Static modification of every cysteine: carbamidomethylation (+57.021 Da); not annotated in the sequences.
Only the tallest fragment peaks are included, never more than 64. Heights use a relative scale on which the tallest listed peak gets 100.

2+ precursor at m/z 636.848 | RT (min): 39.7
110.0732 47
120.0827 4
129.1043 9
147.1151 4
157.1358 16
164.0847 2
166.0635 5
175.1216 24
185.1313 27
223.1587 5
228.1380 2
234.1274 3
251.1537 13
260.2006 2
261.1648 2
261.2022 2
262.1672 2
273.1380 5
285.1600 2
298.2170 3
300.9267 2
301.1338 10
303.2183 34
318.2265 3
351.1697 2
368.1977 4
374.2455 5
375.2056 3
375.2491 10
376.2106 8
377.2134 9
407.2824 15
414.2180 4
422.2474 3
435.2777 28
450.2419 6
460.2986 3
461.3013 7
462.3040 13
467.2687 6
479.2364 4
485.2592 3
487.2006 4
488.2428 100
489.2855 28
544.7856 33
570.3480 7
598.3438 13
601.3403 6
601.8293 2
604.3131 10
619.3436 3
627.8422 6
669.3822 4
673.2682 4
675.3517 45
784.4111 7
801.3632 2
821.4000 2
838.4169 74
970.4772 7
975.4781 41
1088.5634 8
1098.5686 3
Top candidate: ALIHYADGEKR (99%)
Elemental formula: C56H89N17O17; Share of listed intensity explained: 81%; Observed mass: 1271.681 Da; Cleavage: one end was not made by the enzyme; Order not shown by the fragments: A1-L2, G8-E9
Peak labels: [(110.0732, "imm. H"), (157.1358, "a2"), (175.1216, "y1"), (185.1313, "b2"), (223.1587, "internal-IH-CO"), (251.1537, "internal-IH"), (273.1380, "internal-HY-CO"), (298.2170, "b3"), (301.1338, "internal-HY"), (303.2183, "y2"), (407.2824, "a4"), (414.2180, "internal-IHY"), (435.2777, "b4"), (479.2364, "y8-H2O++"), (485.2592, "internal-IHYA"), (487.2006, "internal-HYAD"), (488.2428, "y8++"), (489.2855, "y4"), (544.7856, "y9++"), (570.3480, "a5"), (598.3438, "b5"), (604.3131, "y5"), (627.8422, "p-H2O++"), (669.3822, "b6"), (675.3517, "y6"), (784.4111, "b7"), (838.4169, "y7"), (970.4772, "b9"), (975.4781, "y8"), (1088.5634, "y9"), (1098.5686, "b10")]

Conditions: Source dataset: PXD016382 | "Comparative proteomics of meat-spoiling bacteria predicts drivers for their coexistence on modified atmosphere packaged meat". Sample conditions: material: bacterial cells; medium: meat simulation medium; time: exponential growth phase. Protease for the digest: trypsin. Instrument: Q Exactive HF-X; fragmentation: HCD.